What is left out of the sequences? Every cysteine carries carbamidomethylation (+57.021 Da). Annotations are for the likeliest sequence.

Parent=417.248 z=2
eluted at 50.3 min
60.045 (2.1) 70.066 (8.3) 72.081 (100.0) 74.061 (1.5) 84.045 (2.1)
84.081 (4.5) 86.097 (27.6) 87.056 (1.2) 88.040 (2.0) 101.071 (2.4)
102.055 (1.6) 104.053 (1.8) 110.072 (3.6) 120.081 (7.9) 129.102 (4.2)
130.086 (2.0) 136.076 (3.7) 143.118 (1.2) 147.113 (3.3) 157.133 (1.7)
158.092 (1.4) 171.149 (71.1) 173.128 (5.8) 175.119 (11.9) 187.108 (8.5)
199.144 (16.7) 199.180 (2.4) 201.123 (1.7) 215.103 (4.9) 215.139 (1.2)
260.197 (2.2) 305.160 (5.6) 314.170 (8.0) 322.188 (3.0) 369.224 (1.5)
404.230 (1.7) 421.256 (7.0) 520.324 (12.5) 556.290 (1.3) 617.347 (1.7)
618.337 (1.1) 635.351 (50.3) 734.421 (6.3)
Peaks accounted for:
- y1 +R, 175.119
- y2 +F, 322.188
- y3 +V, 421.256
- y4 +V, 520.324
- y5 +D, 635.351
- y6 +V, 734.421
- b2 +VV, 199.144
- b3 +D, 314.170
- y1-NH3, 158.092
- y2-NH3, 305.160
- y3-NH3, 404.230
- y5-H2O, 617.347
- a2, 171.149
- int(VD-CO), 187.108
- int(VD), 215.103
- V immonium, 72.081
- D immonium, 88.040
- F immonium, 120.081
Top candidate: VVDVVFR
Confidence: 99%
Other candidates: none close
Elemental formula: C39H64N10O10; Backbone bonds with an ion: 6 of 6; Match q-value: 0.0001; Organism: Giardia intestinalis; Observed mass: 832.481 Da; Order not fixed by the main ion series: none

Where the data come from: The sample originates from Giardia lamblia ATCC 50803. Recorded for this sample: material: trophozoite cells; medium: TYI-S-33; strain: WB-C6; genotype: parental, metronidazole sensitive. Proteolysis was carried out with trypsin. Instrument: Q Exactive Plus (fragmentation by HCD).